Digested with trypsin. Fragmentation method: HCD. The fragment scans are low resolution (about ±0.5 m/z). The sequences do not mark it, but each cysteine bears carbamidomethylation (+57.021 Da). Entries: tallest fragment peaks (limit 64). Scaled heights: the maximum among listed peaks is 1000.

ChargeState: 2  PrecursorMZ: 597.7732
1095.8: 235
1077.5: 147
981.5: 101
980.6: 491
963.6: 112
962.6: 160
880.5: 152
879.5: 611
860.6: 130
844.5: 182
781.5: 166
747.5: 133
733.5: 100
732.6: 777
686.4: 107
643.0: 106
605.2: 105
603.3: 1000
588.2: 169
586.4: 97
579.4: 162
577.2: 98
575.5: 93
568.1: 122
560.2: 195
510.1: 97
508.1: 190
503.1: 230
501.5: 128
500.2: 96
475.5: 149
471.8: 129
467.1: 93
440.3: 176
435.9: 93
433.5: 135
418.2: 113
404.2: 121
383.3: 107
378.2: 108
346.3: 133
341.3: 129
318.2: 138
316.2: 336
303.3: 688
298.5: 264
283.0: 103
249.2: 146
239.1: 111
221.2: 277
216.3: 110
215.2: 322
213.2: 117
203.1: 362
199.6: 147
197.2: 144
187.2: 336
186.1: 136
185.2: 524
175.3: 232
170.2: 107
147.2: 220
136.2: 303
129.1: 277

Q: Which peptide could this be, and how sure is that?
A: VDTFEGQDQR
Estimated probability: 99%
Also possible: n/a

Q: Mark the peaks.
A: y5 (603.3), y6 (732.6), y2 (303.3), y7 (879.5), y8 (980.6), b3 (316.2), a2 (187.2), b2 (215.2), y1 (175.3), y7++ (440.3), y8-H2O (962.6), y7 isotope (880.5), b2-H2O (197.2), y3 (418.2), y8-H2O isotope (963.6), y8 isotope (981.5), y6 isotope (733.5), y5-NH3 (586.4)

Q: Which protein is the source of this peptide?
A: Catalase (katA, Q59337), residues 406 to 415.